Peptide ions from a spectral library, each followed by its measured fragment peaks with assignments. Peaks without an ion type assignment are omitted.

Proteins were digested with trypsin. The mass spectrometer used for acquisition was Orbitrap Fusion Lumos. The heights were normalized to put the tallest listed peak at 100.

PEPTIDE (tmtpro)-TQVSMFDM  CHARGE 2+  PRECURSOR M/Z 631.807
851.4580; 39 <b5> / 833.4486; 19 <b5-18> / 823.4684; 21 <a5> / 720.4194; 100 <b4> /
702.4089; 63 <b4-18> / 605.3902; 15 <a3> / 534.3195; 73 <b2> / 406.2610; 22 <b1> /
394.1416; 9 <y3-18> / 265.0841; 16 <y2> / 263.1026; 21 <int FD> / 235.1071; 14 <int FD-28> /
219.0792; 10 <int SM> / 150.0581; 17 <y1> / 120.0804; 40 <imm. F>
How sure: 99%

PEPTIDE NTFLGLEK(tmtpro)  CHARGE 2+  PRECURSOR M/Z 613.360
1010.6192; 4 <y6> / 863.5482; 34 <y5> / 845.5342; 2 <y5-18> / 750.4653; 100 <y4> /
732.4557; 3 <y4-18> / 693.4437; 21 <y3> / 580.3610; 60 <y2> / 562.3499; 9 <y2-18> /
533.2702; 2 <b5> / 516.2448; 3 <b5-17> / 505.2740; 3 <a5> / 451.3185; 51 <y1> /
363.1649; 33 <b3> / 345.1545; 28 <b3-18> / 318.1800; 7 <int FLG> / 305.2132; 7 <whole tag> /
261.1594; 5 <int FL> / 249.1227; 5 <int TF> / 233.1644; 9 <int FL-28> / 216.0971; 32 <b2> /
198.0868; 18 <b2-18> / 120.0803; 42 <imm. F>
How sure: 99%

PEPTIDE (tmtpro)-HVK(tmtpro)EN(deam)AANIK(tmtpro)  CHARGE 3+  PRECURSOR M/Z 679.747
935.5477; 23 <y6> / 820.5205; 93 <y5> / 798.4875; 22 <y9^2> / 793.9605; 7 <b9^2> /
749.4825; 12 <y4> / 748.9496; 11 <y8^2> / 737.4171; 30 <b8^2> / 674.0689; 12 <precursor-17^3> /
644.8809; 15 <b6^2> / 609.3580; 100 <b5^2> / 564.4047; 13 <y2> / 551.8462; 14 <b4^2> /
541.3427; 19 <b2> / 487.3285; 17 <b3^2> / 451.3192; 52 <y1> / 442.2750; 19 <b1> /
414.2778; 9 <a1> / 305.2146; 21 <whole tag>
How sure: 99%

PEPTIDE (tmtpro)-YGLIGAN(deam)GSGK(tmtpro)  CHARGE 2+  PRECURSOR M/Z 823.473
1178.6674; 24 <y10> / 1051.5652; 6 <b8> / 1008.5639; 21 <y8> / 994.5505; 53 <b7> /
895.4775; 63 <y7> / 879.5255; 24 <b6> / 851.5298; 9 <a6> / 838.4592; 7 <y6> /
814.4665; 9 <precursor-18^2> / 808.4905; 28 <b5> / 767.4205; 54 <y5> / 751.4660; 53 <b4> /
723.4710; 8 <a4> / 652.3949; 100 <y4> / 638.3826; 72 <b3> / 610.3890; 23 <a3> /
595.3741; 9 <y3> / 525.2981; 31 <b2> / 508.3417; 19 <y2> / 468.2767; 29 <b1> /
451.3192; 18 <y1> / 440.2825; 11 <a1> / 305.2141; 22 <whole tag>
How sure: 99%

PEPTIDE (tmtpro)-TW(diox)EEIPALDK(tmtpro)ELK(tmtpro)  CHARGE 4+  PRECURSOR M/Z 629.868
995.4990; 28 <b5> / 958.5571; 10 <int PALDK(tmtpro)E> / 882.4151; 100 <b4> / 854.4202; 19 <a4> /
761.4777; 86 <y8^2> / 753.3730; 36 <b3> / 725.3779; 16 <a3> / 712.9540; 23 <y7^2> /
693.4465; 19 <y3> / 677.4338; 18 <y6^2> / 624.3288; 20 <b2> / 620.8917; 40 <y5^2> /
596.3350; 6 <a2> / 564.4030; 12 <y2> / 563.3782; 15 <y4^2> / 507.9883; 30 <y8^3> /
451.3186; 50 <y1> / 406.2635; 10 <b1> / 305.2142; 14 <whole tag> / 169.0967; 9 <int PA> /
141.1024; 8 <int PA-28>
How sure: 90%